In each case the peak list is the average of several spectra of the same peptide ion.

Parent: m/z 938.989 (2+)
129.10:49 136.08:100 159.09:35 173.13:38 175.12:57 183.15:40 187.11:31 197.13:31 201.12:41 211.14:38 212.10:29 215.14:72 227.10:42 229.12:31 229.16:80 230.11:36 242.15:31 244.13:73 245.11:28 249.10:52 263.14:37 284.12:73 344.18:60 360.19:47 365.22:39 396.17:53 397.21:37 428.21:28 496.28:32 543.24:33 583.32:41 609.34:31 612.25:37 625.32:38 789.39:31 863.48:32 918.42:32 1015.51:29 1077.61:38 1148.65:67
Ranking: {"Q(pyro)HFFSVATLASFIAAQR": 0.90}
Elemental formula: C88H129N23O23; Calculated monoisotopic mass: 1875.9632 Da; Intensity explained: 21%; Backbone bonds with an ion: 7 of 16; Order not fixed by the main ion series: Q1-H2, S5-V6, T8-L9, A10-Q16
Peak identities:
y1 +R	175.12
y8	863.48
y10 +TL	1077.61
y11 +A	1148.65
b2 +Q(pyro)H	249.10
b3 +F	396.17
b4 +F	543.24
b5-18	612.25

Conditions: The origin of the sample is Escherichia coli. Fragmentation technique: HCD.